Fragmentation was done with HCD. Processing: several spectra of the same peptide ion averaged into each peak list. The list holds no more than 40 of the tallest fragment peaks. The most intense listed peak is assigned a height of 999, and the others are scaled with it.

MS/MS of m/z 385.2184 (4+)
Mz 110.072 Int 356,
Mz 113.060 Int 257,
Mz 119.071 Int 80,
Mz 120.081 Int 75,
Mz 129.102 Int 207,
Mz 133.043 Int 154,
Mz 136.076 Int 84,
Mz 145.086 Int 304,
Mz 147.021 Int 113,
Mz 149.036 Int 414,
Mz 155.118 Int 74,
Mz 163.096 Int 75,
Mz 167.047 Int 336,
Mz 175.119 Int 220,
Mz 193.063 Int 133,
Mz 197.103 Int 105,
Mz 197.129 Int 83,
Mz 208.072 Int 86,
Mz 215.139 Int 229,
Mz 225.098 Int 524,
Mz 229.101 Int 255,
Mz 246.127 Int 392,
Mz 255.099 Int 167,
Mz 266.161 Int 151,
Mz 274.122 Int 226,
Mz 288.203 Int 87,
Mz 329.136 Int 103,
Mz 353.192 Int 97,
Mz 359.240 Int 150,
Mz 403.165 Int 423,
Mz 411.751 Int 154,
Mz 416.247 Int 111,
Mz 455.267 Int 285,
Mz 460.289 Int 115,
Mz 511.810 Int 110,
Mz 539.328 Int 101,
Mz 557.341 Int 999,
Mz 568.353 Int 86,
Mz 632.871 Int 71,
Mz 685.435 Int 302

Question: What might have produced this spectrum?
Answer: C[Carbamidomethyl]LELLSHKPTAIR
Match confidence: 99%

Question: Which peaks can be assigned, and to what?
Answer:
110.072 imm H
133.043 a1+
175.119 y1+
197.103 int(SH-CO)
225.098 int(SH)
246.127 a2+
266.161 int(HK)
274.122 b2+
288.203 y2+
353.192 int(SHK)
359.240 y3+
403.165 b3+
411.751 y7++
455.267 y8++
460.289 y4+
511.810 y9++
539.328 y5-H2O+
557.341 y5+
568.353 y10++
632.871 y11++
685.435 y6+

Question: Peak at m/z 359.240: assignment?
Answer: The ion at m/z 359.240 is y3+, corresponding to the last 3 residues (AIR), charge 1+.

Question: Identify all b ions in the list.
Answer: b2 and b3.

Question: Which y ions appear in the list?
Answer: y1, y2, y3, y4, y5, y6, y7, y8, y9, y10 and y11.